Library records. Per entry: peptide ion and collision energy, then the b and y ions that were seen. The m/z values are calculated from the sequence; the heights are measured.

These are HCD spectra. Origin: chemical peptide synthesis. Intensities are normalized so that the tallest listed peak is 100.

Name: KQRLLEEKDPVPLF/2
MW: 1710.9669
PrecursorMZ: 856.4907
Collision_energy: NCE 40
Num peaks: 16
166.086 12 y(1)+
257.161 2 b(2)+
279.170 43 y(2)+
376.223 47 y(3)+
413.262 15 b(3)+
513.309 8 b(8)++
526.346 5 b(4)+
570.822 14 b(9)++
619.349 23 b(10)++
639.430 9 b(5)+
768.473 29 b(6)+
897.515 32 b(7)+
1025.610 23 b(8)+
1140.637 100 b(9)+
1237.690 5 b(10)+
1336.758 5 b(11)+

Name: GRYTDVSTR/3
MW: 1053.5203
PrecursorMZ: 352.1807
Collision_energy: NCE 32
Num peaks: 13
175.119 33 y(1)+
182.103 1 y(3)++
214.130 19 b(2)+
231.637 1 y(4)++
239.624 1 b(4)++
276.167 19 y(2)+
363.199 100 y(3)+
377.193 6 b(3)+
462.267 17 y(4)+
478.241 8 b(4)+
577.294 4 y(5)+
593.268 79 b(5)+
692.336 1 b(6)+

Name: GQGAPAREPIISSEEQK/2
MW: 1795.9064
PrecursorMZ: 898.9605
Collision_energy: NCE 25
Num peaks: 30
147.113 24 y(1)+
186.087 19 b(2)+
243.109 16 b(3)+
275.171 94 y(2)+
314.146 31 b(4)+
404.214 37 y(3)+
482.236 6 b(6)+
533.257 9 y(4)+
545.804 7 b(11)++
620.289 40 y(5)+
638.337 10 b(7)+
697.357 12 b(14)++
707.321 100 y(6)+
742.391 58 y(13)++
761.878 22 b(15)++
767.379 31 b(8)+
777.910 12 y(14)++
806.420 51 y(15)++
820.405 35 y(7)+
825.908 42 b(16)++
977.516 55 b(10)+
1030.542 37 y(9)+
1090.600 100 b(11)+
1159.584 6 y(10)+
1177.632 33 b(12)+
1264.664 14 b(13)+
1393.707 49 b(14)+
1483.775 24 y(13)+
1522.750 87 b(15)+
1650.808 23 b(16)+

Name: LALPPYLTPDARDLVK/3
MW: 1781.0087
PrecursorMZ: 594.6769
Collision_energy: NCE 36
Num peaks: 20
147.113 30 y(1)+
185.128 100 b(2)+
246.181 6 y(2)+
298.213 7 b(3)+
351.219 44 y(6)++
359.265 6 y(3)+
457.259 17 y(8)++
474.292 1 y(4)+
507.783 10 y(9)++
645.856 13 y(11)++
694.383 41 y(12)++
701.430 61 y(6)+
742.909 89 y(13)++
799.451 4 y(14)++
816.457 6 y(7)+
913.510 84 y(8)+
1014.558 45 y(9)+
1127.642 28 y(10)+
1290.705 15 y(11)+
1387.758 17 y(12)+